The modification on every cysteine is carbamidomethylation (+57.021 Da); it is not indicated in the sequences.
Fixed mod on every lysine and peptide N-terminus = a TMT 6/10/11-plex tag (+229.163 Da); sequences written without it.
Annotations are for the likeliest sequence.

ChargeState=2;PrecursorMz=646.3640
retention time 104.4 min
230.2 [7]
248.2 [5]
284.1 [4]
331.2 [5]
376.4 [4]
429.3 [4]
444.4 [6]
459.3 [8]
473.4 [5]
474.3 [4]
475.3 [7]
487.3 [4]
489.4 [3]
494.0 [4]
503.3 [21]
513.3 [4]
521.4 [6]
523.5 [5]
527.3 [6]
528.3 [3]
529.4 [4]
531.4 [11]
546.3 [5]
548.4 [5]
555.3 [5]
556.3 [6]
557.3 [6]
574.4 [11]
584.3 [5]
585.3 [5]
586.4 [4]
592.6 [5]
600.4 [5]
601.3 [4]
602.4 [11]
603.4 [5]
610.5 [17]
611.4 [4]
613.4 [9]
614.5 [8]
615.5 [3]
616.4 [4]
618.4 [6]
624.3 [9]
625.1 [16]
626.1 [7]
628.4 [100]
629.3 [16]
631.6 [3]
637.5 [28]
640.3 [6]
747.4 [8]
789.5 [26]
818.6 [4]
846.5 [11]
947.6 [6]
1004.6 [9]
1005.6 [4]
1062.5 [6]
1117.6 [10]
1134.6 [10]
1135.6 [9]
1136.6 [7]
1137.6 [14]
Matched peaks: {"789.5": "y7", "503.3": "b3 +GSE", "600.4": "b4 +P", "747.4": "b5 +F", "846.5": "b6 +V", "947.6": "b7 +T", "1004.6": "b8 +G", "1117.6": "b9 +I", "429.3": "y4-NH3", "527.3": "y5-H2O", "475.3": "a3", "637.5": "precursor-H2O++"}
Peptide call: GSEPFVTGIR
Certainty: 0.99
Mods: only the fixed ones
Calculated mass: 1290.7135 Da
Precursor mass error: -0.0 ppm
Matched intensity: 25%
Bonds covered: 7 of 9
Protein's organism: Mus musculus
Order taken from the database: G1-E3

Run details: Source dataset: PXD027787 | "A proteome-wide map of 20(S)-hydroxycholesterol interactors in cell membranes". Species of origin: Mus musculus. Biotinylated probe pulldowns from NIH3T3 cell lysates; on-bead reduction, alkylation and trypsin digestion; C18 stage-tip desalting; TMT6/TMT10 labelling or label-free; Orbitrap Eclipse with real-time search and Q Exactive HF. Recorded for this sample: strain: NIH3T3; material: cell lysate; extract: biotinylated 20(S)-hydroxycholesterol probe pulldown; method: TMT6plex labelling, real-time search. Digestion: trypsin. MS2 fragmentation method: CID. Fragment tolerance: 0.5 m/z.